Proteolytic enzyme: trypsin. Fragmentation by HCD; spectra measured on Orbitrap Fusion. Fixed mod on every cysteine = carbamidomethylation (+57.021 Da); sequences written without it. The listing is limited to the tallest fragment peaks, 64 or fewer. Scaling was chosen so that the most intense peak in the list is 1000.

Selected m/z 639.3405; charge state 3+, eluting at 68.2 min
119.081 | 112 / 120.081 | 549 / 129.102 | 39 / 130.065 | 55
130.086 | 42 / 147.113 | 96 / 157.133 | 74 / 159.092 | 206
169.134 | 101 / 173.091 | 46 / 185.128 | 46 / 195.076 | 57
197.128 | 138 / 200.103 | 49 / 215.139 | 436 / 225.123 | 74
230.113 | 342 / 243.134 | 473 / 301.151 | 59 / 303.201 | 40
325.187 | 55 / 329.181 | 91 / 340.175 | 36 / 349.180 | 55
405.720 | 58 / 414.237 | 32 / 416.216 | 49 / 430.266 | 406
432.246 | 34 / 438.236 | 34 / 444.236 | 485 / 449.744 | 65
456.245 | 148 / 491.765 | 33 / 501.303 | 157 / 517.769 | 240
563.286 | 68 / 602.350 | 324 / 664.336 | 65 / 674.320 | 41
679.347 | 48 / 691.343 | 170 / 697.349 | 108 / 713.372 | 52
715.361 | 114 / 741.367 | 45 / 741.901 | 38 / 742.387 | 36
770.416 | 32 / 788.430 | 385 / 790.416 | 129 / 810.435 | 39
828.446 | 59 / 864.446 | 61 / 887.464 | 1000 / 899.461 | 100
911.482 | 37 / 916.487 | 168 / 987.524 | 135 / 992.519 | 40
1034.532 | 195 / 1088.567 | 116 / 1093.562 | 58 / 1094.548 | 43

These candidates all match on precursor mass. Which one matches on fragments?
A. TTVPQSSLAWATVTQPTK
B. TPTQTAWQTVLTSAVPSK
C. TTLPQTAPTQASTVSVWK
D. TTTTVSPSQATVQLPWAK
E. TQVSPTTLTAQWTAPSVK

TQVSPTTLTAQWTAPSVK, choice E. b and y ions matched: 1 for A, 3 for B, 4 for C, 1 for D and 13 for E.

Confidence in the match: near certain
Identified fragments: y1-H2O (129.102), y1-NH3 (130.086), y1 (147.113), immonium W (159.092), b2 (230.113), internal TAQ (301.151), b3 (329.181), internal LTAQ (414.237), b4 (416.216), y4 (430.266), y8-H2O²⁺ (449.744), y5 (501.303), y6 (602.350), b7-H2O (697.349), b7 (715.361), y14-H2O²⁺ (741.901), y14-NH3²⁺ (742.387), y7-H2O (770.416), y7 (788.430), b8-H2O (810.435), b8 (828.446), y8-NH3 (899.461), b9-H2O (911.482), y8 (916.487), y9 (987.524), y10 (1088.567)